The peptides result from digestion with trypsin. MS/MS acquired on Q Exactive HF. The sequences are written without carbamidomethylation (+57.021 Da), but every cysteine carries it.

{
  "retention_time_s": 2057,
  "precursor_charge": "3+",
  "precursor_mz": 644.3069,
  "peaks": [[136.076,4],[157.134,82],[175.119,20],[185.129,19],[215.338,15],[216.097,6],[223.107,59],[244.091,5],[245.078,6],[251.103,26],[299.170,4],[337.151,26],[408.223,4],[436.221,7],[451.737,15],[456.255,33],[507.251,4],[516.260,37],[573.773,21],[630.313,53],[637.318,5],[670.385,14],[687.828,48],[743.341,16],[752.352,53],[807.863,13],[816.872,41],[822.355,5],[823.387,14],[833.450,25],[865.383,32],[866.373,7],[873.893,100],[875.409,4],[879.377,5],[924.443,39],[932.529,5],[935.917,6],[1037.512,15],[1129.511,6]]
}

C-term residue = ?
Arginine (R)

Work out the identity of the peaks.
175.12 [y1 +R], 451.74 [y7^2], 516.26 [y8^2 +E], 573.77 [y9^2 +D], 630.31 [y10^2 +L], 687.83 [y11^2 +D], 752.35 [y12^2 +E], 816.87 [y13^2 +E], 873.89 [y14^2 +N], 185.13 [b2 +AL], 299.17 [b3 +N], 507.25 [y8-H2O^2], 1129.51 [y9-NH3], 743.34 [y12-H2O^2], 807.86 [y13-H2O^2], 865.38 [y14-NH3^2], 157.13 [a2], 216.10 [internal NE-CO], 244.09 [internal NE], 245.08 [internal ED]

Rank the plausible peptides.
#1 ALNEEDLDEAEIERER - high

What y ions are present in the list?
y1, y7, y8, y9, y10, y11, y12, y13 and y14.

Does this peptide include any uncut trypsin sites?
Missed cleavage count: 1; located after R14.

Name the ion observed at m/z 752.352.
m/z 752.352, ion y12^2, the last 12 residues (EDLDEAEIERER), charge 2+.